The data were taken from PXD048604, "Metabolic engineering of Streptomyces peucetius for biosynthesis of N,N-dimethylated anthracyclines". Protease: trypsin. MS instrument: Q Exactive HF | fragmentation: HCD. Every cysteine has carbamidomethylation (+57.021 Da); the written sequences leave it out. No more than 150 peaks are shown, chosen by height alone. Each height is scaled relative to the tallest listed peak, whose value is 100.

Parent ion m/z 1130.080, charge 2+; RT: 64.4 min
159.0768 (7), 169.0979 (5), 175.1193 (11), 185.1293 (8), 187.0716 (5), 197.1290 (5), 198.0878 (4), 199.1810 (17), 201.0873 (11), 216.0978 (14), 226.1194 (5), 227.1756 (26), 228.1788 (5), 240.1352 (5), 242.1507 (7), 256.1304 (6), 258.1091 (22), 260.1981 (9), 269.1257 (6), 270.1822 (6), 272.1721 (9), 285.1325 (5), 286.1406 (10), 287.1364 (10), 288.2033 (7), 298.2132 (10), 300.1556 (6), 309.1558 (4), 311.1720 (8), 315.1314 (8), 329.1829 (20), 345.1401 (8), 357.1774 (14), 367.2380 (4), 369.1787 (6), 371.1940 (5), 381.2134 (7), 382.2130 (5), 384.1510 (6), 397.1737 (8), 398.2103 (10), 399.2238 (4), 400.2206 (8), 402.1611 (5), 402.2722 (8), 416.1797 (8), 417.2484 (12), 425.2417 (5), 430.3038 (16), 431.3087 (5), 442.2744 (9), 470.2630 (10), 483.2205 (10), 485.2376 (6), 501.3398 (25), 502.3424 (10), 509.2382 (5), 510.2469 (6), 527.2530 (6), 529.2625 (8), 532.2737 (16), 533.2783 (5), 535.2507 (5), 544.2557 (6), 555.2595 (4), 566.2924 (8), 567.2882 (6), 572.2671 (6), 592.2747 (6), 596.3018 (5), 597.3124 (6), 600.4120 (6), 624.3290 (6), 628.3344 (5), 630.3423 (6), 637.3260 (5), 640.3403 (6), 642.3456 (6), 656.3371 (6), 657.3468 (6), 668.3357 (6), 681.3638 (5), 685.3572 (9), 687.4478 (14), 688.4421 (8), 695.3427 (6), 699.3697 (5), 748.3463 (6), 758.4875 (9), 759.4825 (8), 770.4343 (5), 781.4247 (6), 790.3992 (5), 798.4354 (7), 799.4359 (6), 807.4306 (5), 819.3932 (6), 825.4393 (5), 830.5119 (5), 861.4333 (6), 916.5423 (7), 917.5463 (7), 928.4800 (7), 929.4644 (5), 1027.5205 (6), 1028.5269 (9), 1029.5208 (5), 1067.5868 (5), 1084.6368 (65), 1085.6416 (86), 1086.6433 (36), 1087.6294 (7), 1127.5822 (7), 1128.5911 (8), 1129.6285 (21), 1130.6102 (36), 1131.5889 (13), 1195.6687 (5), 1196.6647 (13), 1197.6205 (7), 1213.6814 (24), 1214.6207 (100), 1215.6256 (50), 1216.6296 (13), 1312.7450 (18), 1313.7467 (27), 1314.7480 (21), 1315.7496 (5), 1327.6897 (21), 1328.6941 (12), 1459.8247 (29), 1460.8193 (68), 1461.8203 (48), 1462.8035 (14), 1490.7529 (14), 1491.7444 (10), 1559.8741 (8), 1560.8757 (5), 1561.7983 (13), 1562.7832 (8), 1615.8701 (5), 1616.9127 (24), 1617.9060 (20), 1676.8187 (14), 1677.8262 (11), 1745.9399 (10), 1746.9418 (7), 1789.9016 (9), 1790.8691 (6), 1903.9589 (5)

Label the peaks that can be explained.
y1 +R at 175.1193, y2 +L at 288.2033, y3 +E at 417.2484, y4 +D at 532.2737, y6 +TD at 748.3463, y7 +L at 861.4333, y11 at 1327.6897, y12 +Y at 1490.7529, y13 +A at 1561.7983, y14 +D at 1676.8187, y15 +L at 1789.9016, b2 +AE at 201.0873, b3 +G at 258.1091, b4 +V at 357.1774, b5 +I at 470.2630, y3-NH3 at 400.2206, a4 at 329.1829, int. GVI at 270.1822, int. EGV at 286.1406, int. LDA at 300.1556, int. EGVI at 399.2238, y4 iso1 at 533.2783, y11 iso1 at 1328.6941, y12 iso1 at 1491.7444, y14 iso1 at 1677.8262

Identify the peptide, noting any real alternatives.
AEGVILDAYLPQQLTDDELR
ID confidence: high
Another precursor seems to contribute: LLASQEGVFVEPASAASVAGLLK (2+, m/z 1129.14): b2 at 227.1756, y2 at 260.1981, b3 at 298.2132, y4 at 430.3038, y5 at 501.3398, y6 at 600.4120, b6 at 642.3456, b7 at 699.3697, b8 at 798.4354, y10 at 916.5423, y12 at 1084.6368, y13 at 1213.6814, y14 at 1312.7450, y15 at 1459.8247